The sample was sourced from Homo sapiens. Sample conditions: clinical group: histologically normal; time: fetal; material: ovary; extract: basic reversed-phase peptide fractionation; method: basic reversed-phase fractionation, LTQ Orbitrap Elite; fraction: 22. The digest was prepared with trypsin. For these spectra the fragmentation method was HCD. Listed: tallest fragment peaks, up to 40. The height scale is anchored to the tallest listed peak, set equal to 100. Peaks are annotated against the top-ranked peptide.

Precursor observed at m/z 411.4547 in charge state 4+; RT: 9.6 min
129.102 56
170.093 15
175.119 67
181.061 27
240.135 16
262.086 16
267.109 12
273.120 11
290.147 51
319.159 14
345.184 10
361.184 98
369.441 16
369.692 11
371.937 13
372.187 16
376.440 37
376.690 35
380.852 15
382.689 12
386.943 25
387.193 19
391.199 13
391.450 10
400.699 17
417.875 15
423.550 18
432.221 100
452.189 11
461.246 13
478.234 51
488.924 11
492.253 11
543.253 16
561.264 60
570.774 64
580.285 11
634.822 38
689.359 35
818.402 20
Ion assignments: y1 (175.12), b2 (262.09), int. HE (267.11), y2-NH3 (273.12), y2 (290.15), y8 3+ (319.16), y6 2+ (345.18), y3 (361.18), y10 3+ (380.85), y7-H2O 2+ (400.70), y11 3+ (423.55), y4 (432.22), int. GQHE (452.19), y12 3+ (461.25), y8 2+ (478.23), y5 (561.26), y10 2+ (570.77), y11 2+ (634.82), y6 (689.36), y7 (818.40)
Putative peptide: NM[+15.9949]LKGQHEKEAADR (confidence 99%)
PTMs: oxidation on M2
Elemental formula: C66H111N23O24S
Precursor error: +0.2 ppm
Bond coverage: 11 of 13
From protein: PC4 and SFRS1-interacting protein (PSIP1, O75475)
Location: 301-314
Organism: Homo sapiens
Observed mass: 1641.790 Da